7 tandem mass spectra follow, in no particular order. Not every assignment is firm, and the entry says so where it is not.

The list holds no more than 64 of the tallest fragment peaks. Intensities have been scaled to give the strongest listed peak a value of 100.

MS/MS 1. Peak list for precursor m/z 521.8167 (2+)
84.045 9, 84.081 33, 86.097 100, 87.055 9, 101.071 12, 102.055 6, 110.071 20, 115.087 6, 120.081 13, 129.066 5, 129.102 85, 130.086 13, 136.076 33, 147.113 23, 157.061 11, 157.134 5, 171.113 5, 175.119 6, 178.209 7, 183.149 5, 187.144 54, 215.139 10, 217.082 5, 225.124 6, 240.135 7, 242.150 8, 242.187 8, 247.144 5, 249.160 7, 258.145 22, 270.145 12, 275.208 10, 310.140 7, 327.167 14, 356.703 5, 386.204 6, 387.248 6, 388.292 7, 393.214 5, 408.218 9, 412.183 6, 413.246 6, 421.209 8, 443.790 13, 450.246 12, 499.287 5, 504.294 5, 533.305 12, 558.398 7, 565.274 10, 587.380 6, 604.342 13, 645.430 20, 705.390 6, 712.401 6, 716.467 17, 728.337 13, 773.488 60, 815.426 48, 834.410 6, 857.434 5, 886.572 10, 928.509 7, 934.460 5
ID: [Acetyl]-NLGASGILKK
Assignment confidence: high
Lower-ranked matches: -
Peak identities:
84.045 9 (unknown), 84.081 33 (immonium K-NH3), 86.097 100 (immonium L/I), 87.055 9 (immonium N), 101.071 12 (unknown), 102.055 6 (unknown), 110.071 20 (unknown), 115.087 6 (unknown), 120.081 13 (unknown), 129.066 5 (a1), 129.102 85 (y1-H2O), 130.086 13 (y1-NH3), 136.076 33 (unknown), 147.113 23 (y1), 157.061 11 (b1), 157.134 5 (unknown), 171.113 5 (unknown), 175.119 6 (unknown), 178.209 7 (unknown), 183.149 5 (unknown), 187.144 54 (unknown), 215.139 10 (unknown), 217.082 5 (unknown), 225.124 6 (unknown), 240.135 7 (int. SGI-H2O), 242.150 8 (a2), 242.187 8 (unknown), 247.144 5 (unknown), 249.160 7 (unknown), 258.145 22 (int. SGI), 270.145 12 (b2), 275.208 10 (y2), 310.140 7 (b3-NH3), 327.167 14 (b3), 356.703 5 (unknown), 386.204 6 (unknown), 387.248 6 (y8^2), 388.292 7 (y3), 393.214 5 (unknown), 408.218 9 (unknown), 412.183 6 (unknown), 413.246 6 (unknown), 421.209 8 (unknown), 443.790 13 (y9^2), 450.246 12 (unknown), 499.287 5 (unknown), 504.294 5 (unknown), 533.305 12 (unknown), 558.398 7 (y5), 565.274 10 (unknown), 587.380 6 (unknown), 604.342 13 (unknown), 645.430 20 (y6), 705.390 6 (unknown), 712.401 6 (unknown), 716.467 17 (y7), 728.337 13 (unknown), 773.488 60 (y8), 815.426 48 (unknown), 834.410 6 (unknown), 857.434 5 (unknown), 886.572 10 (y9), 928.509 7 (unknown), 934.460 5 (unknown)

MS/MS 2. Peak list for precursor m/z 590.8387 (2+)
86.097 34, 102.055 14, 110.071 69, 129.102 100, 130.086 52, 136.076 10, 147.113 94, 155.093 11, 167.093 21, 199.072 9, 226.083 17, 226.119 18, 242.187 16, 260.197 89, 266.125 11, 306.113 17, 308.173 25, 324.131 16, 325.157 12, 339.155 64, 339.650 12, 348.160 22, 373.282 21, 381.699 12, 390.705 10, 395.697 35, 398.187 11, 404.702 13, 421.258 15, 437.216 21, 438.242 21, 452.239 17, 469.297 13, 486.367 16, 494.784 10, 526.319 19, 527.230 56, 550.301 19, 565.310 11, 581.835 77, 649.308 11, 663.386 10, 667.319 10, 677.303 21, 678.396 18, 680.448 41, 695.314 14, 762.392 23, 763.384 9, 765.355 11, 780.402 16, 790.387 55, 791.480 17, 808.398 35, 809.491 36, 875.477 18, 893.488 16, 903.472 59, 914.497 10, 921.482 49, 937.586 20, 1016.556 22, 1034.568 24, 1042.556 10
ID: no confident match

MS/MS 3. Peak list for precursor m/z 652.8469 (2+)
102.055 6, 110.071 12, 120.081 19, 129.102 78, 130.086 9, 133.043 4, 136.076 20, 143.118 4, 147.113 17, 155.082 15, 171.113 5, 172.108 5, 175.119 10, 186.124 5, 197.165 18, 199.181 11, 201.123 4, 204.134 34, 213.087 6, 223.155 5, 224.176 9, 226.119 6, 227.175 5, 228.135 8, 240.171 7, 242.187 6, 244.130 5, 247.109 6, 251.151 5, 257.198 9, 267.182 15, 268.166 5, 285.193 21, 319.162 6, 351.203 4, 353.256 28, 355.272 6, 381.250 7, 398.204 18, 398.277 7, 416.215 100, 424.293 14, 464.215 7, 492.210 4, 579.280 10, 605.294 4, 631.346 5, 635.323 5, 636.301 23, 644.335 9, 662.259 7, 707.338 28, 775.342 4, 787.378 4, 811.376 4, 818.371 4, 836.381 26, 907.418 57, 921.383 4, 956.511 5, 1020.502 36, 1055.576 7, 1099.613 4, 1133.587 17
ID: not identified

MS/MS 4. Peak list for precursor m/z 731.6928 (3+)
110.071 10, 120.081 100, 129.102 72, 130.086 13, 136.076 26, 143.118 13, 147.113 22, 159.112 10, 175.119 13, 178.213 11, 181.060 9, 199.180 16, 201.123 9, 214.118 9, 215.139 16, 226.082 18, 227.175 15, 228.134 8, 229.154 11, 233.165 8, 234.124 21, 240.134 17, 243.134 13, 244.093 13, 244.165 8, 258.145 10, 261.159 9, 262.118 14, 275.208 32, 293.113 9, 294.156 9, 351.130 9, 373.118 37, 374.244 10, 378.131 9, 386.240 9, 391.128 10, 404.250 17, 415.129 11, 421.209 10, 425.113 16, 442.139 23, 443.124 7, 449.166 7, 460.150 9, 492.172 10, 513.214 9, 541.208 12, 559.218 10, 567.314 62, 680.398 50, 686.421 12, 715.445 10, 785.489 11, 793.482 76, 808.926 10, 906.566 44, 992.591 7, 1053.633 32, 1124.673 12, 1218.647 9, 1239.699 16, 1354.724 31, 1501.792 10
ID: ENM[Oxidation]SVNFDDAFILIYEKK selected as M+1
Assignment confidence: high
Lower-ranked matches: -
Peak identities:
110.071 10 (unknown), 120.081 100 (immonium F), 129.102 72 (y1-H2O), 130.086 13 (y1-NH3), 136.076 26 (immonium Y), 143.118 13 (unknown), 147.113 22 (y1), 159.112 10 (unknown), 175.119 13 (unknown), 178.213 11 (unknown), 181.060 9 (unknown), 199.180 16 (int. IL-CO), 201.123 9 (unknown), 214.118 9 (int. VN), 215.139 16 (unknown), 226.082 18 (b2-H2O), 227.175 15 (int. IL), 228.134 8 (unknown), 229.154 11 (unknown), 233.165 8 (int. FI-CO), 234.124 21 (int. NF-CO), 240.134 17 (int. EK-H2O), 243.134 13 (unknown), 244.093 13 (b2), 244.165 8 (unknown), 258.145 10 (int. EK), 261.159 9 (int. FI), 262.118 14 (int. NF), 275.208 32 (y2), 293.113 9 (int. YE), 294.156 9 (unknown), 351.130 9 (unknown), 373.118 37 (b3-H2O), 374.244 10 (int. FIL), 378.131 9 (int. FDD), 386.240 9 (y3-H2O), 391.128 10 (b3), 404.250 17 (y3), 415.129 11 (unknown), 421.209 10 (int. YEK), 425.113 16 (unknown), 442.139 23 (unknown), 443.124 7 (unknown), 449.166 7 (int. FDDA), 460.150 9 (b4-H2O), 492.172 10 (int. NFDD), 513.214 9 (unknown), 541.208 12 (unknown), 559.218 10 (b5-H2O), 567.314 62 (y4), 680.398 50 (y5), 686.421 12 (unknown), 715.445 10 (unknown), 785.489 11 (unknown), 793.482 76 (y6), 808.926 10 (unknown), 906.566 44 (y7), 992.591 7 (unknown), 1053.633 32 (y8), 1124.673 12 (y9), 1218.647 9 (unknown), 1239.699 16 (y10), 1354.724 31 (y11), 1501.792 10 (y12)

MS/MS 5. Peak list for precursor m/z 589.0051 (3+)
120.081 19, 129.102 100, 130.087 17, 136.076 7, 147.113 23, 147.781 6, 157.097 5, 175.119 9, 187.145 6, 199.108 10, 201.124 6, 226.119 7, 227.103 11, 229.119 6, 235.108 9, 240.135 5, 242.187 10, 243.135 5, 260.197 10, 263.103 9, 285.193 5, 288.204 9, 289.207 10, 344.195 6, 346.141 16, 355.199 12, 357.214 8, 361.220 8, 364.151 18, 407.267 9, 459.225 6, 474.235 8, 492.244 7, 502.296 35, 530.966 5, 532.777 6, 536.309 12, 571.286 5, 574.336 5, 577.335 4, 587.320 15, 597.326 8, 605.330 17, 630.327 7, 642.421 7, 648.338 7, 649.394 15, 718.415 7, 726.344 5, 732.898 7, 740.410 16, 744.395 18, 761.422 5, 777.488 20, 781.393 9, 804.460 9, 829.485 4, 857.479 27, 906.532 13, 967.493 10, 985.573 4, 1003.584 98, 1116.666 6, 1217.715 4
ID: [Acetyl]-LKDFTIPEKIEFLK selected as M+2
Assignment confidence: high
Lower-ranked matches: -
Peak identities:
120.081 19 (immonium F), 129.102 100 (y1-H2O), 130.087 17 (y1-NH3), 136.076 7 (unknown), 147.113 23 (y1), 147.781 6 (unknown), 157.097 5 (unknown), 175.119 9 (unknown), 187.145 6 (unknown), 199.108 10 (int. PE-CO), 201.124 6 (unknown), 226.119 7 (unknown), 227.103 11 (int. PE), 229.119 6 (unknown), 235.108 9 (int. DF-CO), 240.135 5 (unknown), 242.187 10 (y2-H2O), 243.135 5 (int. IE), 260.197 10 (y2), 263.103 9 (int. DF), 285.193 5 (unknown), 288.204 9 (unknown), 289.207 10 (unknown), 344.195 6 (unknown), 346.141 16 (int. DFT-H2O), 355.199 12 (int. PEK), 357.214 8 (unknown), 361.220 8 (unknown), 364.151 18 (int. DFT), 407.267 9 (y3), 459.225 6 (unknown), 474.235 8 (unknown), 492.244 7 (int. KDFT), 502.296 35 (y8^2), 530.966 5 (unknown), 532.777 6 (unknown), 536.309 12 (y4), 571.286 5 (unknown), 574.336 5 (unknown), 577.335 4 (unknown), 587.320 15 (unknown), 597.326 8 (int. PEKIE), 605.330 17 (unknown), 630.327 7 (unknown), 642.421 7 (unknown), 648.338 7 (unknown), 649.394 15 (y5), 718.415 7 (unknown), 726.344 5 (unknown), 732.898 7 (unknown), 740.410 16 (y12^2), 744.395 18 (int. PEKIEF), 761.422 5 (unknown), 777.488 20 (y6), 781.393 9 (unknown), 804.460 9 (y13^2), 829.485 4 (a7), 857.479 27 (b7), 906.532 13 (y7), 967.493 10 (unknown), 985.573 4 (y8-H2O), 1003.584 98 (y8), 1116.666 6 (y9), 1217.715 4 (y10)

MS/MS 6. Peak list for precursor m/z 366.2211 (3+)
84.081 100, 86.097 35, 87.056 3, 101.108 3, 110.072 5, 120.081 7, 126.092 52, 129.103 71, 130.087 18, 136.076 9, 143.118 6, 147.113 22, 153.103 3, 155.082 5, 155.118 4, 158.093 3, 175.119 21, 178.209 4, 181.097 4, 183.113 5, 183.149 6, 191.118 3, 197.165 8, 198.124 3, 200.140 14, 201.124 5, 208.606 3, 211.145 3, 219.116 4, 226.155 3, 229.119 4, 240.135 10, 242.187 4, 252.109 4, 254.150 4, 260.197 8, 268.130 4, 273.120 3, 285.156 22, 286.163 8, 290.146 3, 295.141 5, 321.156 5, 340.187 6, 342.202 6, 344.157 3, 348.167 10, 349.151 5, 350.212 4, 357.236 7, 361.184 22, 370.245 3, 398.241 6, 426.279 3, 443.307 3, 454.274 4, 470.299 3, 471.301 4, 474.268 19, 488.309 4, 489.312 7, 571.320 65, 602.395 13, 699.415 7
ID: [Acetyl]-KNIKPLADR
Assignment confidence: high
Lower-ranked matches: -
Peak identities:
84.081 100 (immonium K-NH3), 86.097 35 (immonium L/I), 87.056 3 (immonium N), 101.108 3 (immonium K), 110.072 5 (unknown), 120.081 7 (unknown), 126.092 52 (unknown), 129.103 71 (unknown), 130.087 18 (unknown), 136.076 9 (unknown), 143.118 6 (a1), 147.113 22 (unknown), 153.103 3 (unknown), 155.082 5 (unknown), 155.118 4 (unknown), 158.093 3 (y1-NH3), 175.119 21 (y1), 178.209 4 (unknown), 181.097 4 (y3^2), 183.113 5 (unknown), 183.149 6 (unknown), 191.118 3 (unknown), 197.165 8 (unknown), 198.124 3 (unknown), 200.140 14 (unknown), 201.124 5 (unknown), 208.606 3 (unknown), 211.145 3 (unknown), 219.116 4 (unknown), 226.155 3 (unknown), 229.119 4 (unknown), 240.135 10 (unknown), 242.187 4 (unknown), 252.109 4 (unknown), 254.150 4 (unknown), 260.197 8 (unknown), 268.130 4 (b2-NH3), 273.120 3 (y2-NH3), 285.156 22 (b2), 286.163 8 (y5^2), 290.146 3 (y2), 295.141 5 (unknown), 321.156 5 (unknown), 340.187 6 (unknown), 342.202 6 (unknown), 344.157 3 (y3-NH3), 348.167 10 (unknown), 349.151 5 (unknown), 350.212 4 (y6^2), 357.236 7 (unknown), 361.184 22 (y3), 370.245 3 (a3), 398.241 6 (b3), 426.279 3 (unknown), 443.307 3 (unknown), 454.274 4 (unknown), 470.299 3 (unknown), 471.301 4 (unknown), 474.268 19 (y4), 488.309 4 (unknown), 489.312 7 (unknown), 571.320 65 (y5), 602.395 13 (unknown), 699.415 7 (y6)

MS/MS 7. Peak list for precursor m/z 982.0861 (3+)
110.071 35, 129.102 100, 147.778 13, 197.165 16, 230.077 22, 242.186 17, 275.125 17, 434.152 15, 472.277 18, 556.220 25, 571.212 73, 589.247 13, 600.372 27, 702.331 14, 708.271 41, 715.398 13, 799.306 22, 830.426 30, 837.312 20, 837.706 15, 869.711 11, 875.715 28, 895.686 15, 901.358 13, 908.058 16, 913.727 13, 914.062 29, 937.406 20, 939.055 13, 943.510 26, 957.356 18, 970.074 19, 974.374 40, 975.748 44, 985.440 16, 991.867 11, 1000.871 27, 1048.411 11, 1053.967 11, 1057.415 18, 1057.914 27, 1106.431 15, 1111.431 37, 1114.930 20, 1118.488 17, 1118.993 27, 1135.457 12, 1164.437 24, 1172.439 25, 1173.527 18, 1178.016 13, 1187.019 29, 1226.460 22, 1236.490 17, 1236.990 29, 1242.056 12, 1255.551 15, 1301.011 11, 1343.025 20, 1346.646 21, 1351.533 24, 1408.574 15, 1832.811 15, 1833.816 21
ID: unidentified

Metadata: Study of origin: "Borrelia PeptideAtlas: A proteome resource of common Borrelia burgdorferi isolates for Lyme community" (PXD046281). organism=Borreliella burgdorferi.